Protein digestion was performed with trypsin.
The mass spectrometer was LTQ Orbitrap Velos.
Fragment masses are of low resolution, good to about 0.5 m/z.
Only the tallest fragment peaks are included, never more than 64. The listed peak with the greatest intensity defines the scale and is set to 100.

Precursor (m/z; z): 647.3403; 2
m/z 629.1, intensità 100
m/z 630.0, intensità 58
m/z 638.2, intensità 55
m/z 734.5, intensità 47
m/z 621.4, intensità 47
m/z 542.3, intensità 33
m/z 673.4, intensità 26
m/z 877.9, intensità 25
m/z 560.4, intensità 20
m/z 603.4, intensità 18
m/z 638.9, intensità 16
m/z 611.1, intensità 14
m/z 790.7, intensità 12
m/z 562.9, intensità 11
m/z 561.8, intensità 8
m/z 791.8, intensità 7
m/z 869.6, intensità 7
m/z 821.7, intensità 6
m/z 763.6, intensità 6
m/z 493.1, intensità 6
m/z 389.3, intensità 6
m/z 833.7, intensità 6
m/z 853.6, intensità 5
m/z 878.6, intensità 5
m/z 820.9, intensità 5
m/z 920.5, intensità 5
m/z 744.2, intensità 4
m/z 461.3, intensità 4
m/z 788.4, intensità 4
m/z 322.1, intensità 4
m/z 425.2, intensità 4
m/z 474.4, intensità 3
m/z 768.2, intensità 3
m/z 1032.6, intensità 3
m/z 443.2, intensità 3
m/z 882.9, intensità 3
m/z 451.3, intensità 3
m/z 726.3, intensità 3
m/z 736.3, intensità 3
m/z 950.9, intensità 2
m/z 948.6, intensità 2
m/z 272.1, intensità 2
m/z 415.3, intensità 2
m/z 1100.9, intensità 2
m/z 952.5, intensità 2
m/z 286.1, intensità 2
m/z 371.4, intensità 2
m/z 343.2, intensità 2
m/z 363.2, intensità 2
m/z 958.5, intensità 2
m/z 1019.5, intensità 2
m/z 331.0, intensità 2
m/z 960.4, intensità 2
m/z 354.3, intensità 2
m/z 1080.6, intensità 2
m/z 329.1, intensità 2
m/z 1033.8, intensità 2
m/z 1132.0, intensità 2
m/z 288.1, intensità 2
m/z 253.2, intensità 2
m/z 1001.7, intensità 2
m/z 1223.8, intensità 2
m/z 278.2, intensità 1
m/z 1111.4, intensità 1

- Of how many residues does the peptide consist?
  A total of 11 residues.

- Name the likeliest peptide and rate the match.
  [-17.0265]-QVYSVLPVYDK
Reliability: almost certain

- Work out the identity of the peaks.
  {"638.2": "precursor-H2O²⁺", "734.5": "y6", "621.4": "y5", "542.3": "y9²⁺ or b5-H2O", "673.4": "b6", "560.4": "b5", "603.4": "y5-H2O", "869.6": "b8", "920.5": "y8", "461.3": "b4", "425.2": "y3", "1032.6": "b9", "443.2": "b4-H2O", "1033.8": "b9+i"}

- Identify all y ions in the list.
  y3, y5, y6 and y8.

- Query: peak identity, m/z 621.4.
  m/z 621.4 is y5: the last 5 residues (PVYDK), charge 1+.